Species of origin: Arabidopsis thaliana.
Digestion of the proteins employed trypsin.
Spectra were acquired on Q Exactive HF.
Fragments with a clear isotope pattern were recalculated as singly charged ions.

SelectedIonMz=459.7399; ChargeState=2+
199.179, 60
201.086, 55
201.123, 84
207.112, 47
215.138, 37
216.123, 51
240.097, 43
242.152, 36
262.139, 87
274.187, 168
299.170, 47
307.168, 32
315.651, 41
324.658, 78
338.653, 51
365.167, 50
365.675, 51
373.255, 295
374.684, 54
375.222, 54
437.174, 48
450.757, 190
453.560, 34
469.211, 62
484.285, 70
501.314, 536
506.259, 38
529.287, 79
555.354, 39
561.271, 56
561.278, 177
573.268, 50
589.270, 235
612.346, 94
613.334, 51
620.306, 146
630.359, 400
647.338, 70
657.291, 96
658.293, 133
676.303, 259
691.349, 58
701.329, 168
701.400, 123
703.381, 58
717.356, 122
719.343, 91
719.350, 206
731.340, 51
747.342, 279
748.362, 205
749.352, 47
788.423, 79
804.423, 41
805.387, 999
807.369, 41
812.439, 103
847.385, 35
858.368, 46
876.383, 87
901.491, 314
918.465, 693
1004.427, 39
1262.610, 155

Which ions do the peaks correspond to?
262.139  y2 +DK
375.222  y3 +L
506.259  y4 +M
620.306  y5 +N
748.362  y6 +Q
374.684  y6++
805.387  y7 +G
299.170  b3 +IGQ
731.340  y6-NH3
365.675  y6-H2O++
918.465  parent

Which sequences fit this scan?
1) IGQNMLDK - 99%

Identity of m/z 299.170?
The signal at m/z 299.170 corresponds to b3, namely the first 3 residues (IGQ), charge 1+.

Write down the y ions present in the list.
y2, y3, y4, y5, y6 and y7.